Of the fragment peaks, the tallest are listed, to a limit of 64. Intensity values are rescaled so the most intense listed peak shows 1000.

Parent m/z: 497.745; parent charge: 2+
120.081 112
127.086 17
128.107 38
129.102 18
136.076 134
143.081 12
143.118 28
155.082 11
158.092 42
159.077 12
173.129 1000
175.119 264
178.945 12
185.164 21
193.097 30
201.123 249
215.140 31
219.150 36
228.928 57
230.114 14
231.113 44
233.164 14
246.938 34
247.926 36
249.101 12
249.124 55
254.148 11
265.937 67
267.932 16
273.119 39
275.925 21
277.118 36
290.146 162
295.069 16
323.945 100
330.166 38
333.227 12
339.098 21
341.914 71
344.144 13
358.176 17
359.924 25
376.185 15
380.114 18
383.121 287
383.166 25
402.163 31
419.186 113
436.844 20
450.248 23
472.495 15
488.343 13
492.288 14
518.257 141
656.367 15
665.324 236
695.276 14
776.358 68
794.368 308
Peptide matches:
1) SLEFVEDR (near certain)
Modifications: none
Elemental formula: C43H67N11O16
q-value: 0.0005
Taxon: Salpingoeca rosetta
Marked peaks:
120.081  immonium F
158.092  y(1)-17
173.129  a(2)
175.119  y(1)
201.123  b(2)
249.124  internal-EF-28
273.119  y(2)-17
277.118  internal-EF
290.146  y(2)
330.166  b(3)
344.144  internal-VED
358.176  internal-EFV-18
376.185  internal-EFV
402.163  y(3)-17
419.186  y(3)
518.257  y(4)
665.324  y(5)
776.358  y(6)-18
794.368  y(6)

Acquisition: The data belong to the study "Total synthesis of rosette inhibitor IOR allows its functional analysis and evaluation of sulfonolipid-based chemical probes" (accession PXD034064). Protease: trypsin.